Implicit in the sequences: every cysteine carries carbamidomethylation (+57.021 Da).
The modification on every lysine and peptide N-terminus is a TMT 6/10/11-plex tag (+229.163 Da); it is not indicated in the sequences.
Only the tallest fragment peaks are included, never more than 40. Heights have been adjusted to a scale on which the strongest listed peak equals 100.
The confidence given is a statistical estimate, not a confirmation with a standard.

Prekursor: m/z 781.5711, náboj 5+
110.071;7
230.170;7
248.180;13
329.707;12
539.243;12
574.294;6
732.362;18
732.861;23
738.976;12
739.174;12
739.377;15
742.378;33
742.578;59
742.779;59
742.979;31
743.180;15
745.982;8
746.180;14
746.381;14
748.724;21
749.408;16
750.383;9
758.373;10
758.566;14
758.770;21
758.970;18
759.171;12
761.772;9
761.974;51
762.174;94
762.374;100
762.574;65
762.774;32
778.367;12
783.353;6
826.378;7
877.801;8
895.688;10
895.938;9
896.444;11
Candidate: RES[+79.9663]LDKKPEAHLES[+79.9663]DEDHNHDQSSPR
Reliability: 60%
Annotated peaks:
110.07,imm. H
230.17,cleaved tag
539.24,y9++
574.29,y5
761.97,prec-H3PO4^5
762.17,prec-H3PO4^5 isotope
762.37,prec-H3PO4^5 2nd isotope
762.57,prec-H3PO4^5 3rd isotope
778.37,b4-NH3
826.38,y7

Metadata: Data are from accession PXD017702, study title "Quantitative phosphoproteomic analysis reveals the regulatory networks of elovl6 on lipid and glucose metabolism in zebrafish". In terms of species, the sample is from Danio rerio. Experimental condition: material: liver; extract: IMAC phosphopeptide enrichment; tmt mix: wild type and elovl6 knockout livers. Digestion was done with trypsin. Instrument and fragmentation method: Q Exactive Plus, HCD.